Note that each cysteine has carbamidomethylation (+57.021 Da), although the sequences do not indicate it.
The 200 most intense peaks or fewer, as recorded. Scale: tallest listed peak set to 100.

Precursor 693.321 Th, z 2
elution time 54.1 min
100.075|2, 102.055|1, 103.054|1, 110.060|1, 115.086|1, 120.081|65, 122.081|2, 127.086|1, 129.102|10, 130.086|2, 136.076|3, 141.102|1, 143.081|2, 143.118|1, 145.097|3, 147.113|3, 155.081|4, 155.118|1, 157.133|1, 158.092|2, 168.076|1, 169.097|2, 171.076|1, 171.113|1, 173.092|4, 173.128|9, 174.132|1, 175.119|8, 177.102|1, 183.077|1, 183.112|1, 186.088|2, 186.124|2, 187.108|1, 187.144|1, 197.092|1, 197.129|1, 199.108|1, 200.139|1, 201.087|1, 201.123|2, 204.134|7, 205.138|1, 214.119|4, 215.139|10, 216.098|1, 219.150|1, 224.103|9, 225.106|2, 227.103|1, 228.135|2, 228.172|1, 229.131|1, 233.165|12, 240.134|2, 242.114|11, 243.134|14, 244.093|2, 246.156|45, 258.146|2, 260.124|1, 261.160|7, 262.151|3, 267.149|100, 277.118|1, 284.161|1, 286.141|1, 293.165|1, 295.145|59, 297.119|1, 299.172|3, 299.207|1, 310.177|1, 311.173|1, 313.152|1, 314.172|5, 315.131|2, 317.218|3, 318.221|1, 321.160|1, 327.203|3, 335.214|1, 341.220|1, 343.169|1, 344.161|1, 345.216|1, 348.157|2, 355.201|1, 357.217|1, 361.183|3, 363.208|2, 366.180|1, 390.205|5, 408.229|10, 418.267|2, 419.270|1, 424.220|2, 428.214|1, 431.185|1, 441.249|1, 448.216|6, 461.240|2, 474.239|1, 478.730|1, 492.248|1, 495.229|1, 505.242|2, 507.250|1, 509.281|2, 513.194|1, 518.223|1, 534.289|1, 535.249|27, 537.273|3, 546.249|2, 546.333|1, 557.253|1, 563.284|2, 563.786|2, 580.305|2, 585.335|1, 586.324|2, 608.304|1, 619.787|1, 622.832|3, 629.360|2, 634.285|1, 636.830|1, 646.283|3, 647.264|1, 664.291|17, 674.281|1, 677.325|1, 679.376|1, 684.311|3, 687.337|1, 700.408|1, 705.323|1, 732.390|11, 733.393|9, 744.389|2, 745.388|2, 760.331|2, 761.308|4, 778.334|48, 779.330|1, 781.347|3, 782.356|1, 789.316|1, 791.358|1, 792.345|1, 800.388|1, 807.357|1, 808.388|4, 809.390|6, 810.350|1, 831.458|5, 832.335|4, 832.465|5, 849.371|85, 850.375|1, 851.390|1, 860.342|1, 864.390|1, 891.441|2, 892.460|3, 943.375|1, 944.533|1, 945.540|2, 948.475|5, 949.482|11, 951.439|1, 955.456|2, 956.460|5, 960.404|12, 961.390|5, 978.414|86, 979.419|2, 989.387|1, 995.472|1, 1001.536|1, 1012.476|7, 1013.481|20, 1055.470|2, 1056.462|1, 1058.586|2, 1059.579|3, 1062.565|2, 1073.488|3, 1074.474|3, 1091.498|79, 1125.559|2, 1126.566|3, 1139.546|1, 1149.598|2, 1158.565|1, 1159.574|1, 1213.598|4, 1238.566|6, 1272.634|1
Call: FFLEANESSDAR
Match confidence: 0.99
Theoretical neutral mass: 1384.6259 Da
Matched intensity: 70%
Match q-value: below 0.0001
From protein: Uncharacterized protein (KIW84_051591, A0A9D4WMH7)
Residues: 232-243
Neutral mass: 1384.627 Da
Order not fixed by the main ion series: none
Fragment ions:
ion	m/z
a2	267.149
y9	978.414
y8	849.371
y10	1091.498
imm(F)	120.081
b2	295.145
y7	778.334
y2	246.156
y5	535.249
y6	664.291
int. LE	243.134
y9-18	960.404
int. FL-28	233.165
b3	408.229
int. LE-28	215.139
y1	175.119
int. FL	261.160
y11	1238.566
y4	448.216
int. FLE	390.205
y9-17	961.390
int. LEA	314.172
y7-17	761.308
y10-17	1074.474
y6-18	646.283
b4	537.273
precursor-18^2	684.311
y10-18	1073.488
y3	361.183
int. FLEA	461.240
int. NE	244.093
y9+i	979.419
a4	509.281
int. AN	186.088
y1-17	158.092
int. EAN	315.131
y10^2	546.249
y3-17	344.161
int. EA	201.087
int. EAN-18	297.119
b7	851.390
y2-17	229.131
b5	608.304
y8+i	850.375
int. NE-28	216.098
y5-17	518.223
int. EA-18	183.077
y6-17	647.264
y11^2	619.787
b6-17	705.323
y4-17	431.185
imm(E)	102.055
y3-18	343.169
y7+i	779.330
int. LEAN	428.214
Another precursor seems to contribute: ATSLGFDM(ox)QTLGK/2 at m/z 692.84, with y1 147.113, b2 173.092, y2 204.134, b3 260.124, y3 317.218, y4 418.267, y7 808.388, y8 955.456, y9 1012.476, y10 1125.559

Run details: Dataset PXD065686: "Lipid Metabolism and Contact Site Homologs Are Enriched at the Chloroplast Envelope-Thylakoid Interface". In terms of species, the sample is from Lathyrus oleraceus. Protein digestion was performed with trypsin. MS used: Orbitrap Eclipse.